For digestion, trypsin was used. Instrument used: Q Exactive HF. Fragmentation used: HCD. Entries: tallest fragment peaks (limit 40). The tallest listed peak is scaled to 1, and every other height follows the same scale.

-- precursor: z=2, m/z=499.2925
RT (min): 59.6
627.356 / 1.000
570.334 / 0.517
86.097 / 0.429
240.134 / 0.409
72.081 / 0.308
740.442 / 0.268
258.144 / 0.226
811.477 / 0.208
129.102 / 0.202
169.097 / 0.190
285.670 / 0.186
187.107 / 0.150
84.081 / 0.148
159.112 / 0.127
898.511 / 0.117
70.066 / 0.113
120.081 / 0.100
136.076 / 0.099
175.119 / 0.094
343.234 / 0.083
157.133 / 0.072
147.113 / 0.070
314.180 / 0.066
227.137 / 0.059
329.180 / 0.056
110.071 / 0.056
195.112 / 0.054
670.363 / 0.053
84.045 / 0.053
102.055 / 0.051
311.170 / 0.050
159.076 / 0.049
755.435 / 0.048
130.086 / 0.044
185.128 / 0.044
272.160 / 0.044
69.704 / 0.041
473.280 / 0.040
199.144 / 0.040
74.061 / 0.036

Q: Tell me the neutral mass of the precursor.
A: 996.570 Da, the result of (m/z minus 1.00728) times 2.

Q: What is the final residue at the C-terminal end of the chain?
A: R, arginine.

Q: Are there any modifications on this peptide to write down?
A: No.

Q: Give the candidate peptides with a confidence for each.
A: VSALGPGGLAR - high

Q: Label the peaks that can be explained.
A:
* 70.066 = immonium P
* 72.081 = immonium V
* 86.097 = immonium L/I
* 157.133 = int AL-CO
* 159.076 = int SA
* 159.112 = a2
* 169.097 = b2-H2O
* 175.119 = y1
* 185.128 = int AL
* 187.107 = b2
* 240.134 = b3-H2O
* 258.144 = b3
* 272.160 = int SAL
* 285.670 = y6 2+
* 314.180 = y7 2+
* 329.180 = int SALG
* 473.280 = y5
* 570.334 = y6
* 627.356 = y7
* 740.442 = y8
* 811.477 = y9
* 898.511 = y10

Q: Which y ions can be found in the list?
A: y1, y5, y6, y7, y8, y9 and y10.

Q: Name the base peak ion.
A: m/z 627.356 corresponds to y7, i.e. the last 7 residues (GPGGLAR), charge 1+.

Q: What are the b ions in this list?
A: b2 and b3.

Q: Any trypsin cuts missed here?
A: It has none.